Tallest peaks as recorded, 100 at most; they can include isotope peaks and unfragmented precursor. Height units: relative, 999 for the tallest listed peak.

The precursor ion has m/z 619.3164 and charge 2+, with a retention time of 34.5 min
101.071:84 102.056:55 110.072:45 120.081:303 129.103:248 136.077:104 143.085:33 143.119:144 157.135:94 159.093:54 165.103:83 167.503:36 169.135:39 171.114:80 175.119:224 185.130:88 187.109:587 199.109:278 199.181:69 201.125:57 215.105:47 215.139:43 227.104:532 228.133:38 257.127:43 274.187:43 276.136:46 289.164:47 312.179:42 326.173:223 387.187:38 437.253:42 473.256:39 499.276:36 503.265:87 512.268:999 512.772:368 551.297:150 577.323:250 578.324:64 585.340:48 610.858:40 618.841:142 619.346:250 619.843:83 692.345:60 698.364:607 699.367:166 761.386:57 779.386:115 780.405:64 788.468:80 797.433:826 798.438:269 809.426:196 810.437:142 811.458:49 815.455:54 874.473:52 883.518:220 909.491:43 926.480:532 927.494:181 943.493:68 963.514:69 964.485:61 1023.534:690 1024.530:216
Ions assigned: y1 = 175.119; y2 = 274.187; y3 = 437.253; y4 = 551.297; y5 = 698.364; y6 = 797.433; y7 = 926.480; y8 = 1023.534; y8++ = 512.268; b2 = 215.105; y6-NH3 = 780.405; y8-H2O++ = 503.265; a2 = 187.109; PE-CO internal = 199.109; PE internal = 227.104; VPE internal = 326.173; E immonium = 102.056; F immonium = 120.081; Y immonium = 136.077; y8++ 13C = 512.772; y5 13C = 699.367; y6 13C = 798.438; y8 13C = 1024.530
Rank 1: DVPEVFNYVR (99%)
Molecular formula: C57H84N14O17; Calculated monoisotopic mass: 1236.6139 Da; Neutral mass: 1236.618 Da; Residues whose order the peaks leave open: D1-V2

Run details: Species sampled: Desulfofundulus sp. TPOSR. Sample conditions: strain: TPOSR (DSM 110707); genome: GCF_011393055.1; material: cells; treatment: lactate (20 mM) as electron donor; time: mid-exponential phase. Enzyme used for proteolysis: trypsin. The measurements used Orbitrap Exploris 480 as the mass spectrometer and HCD for fragmentation.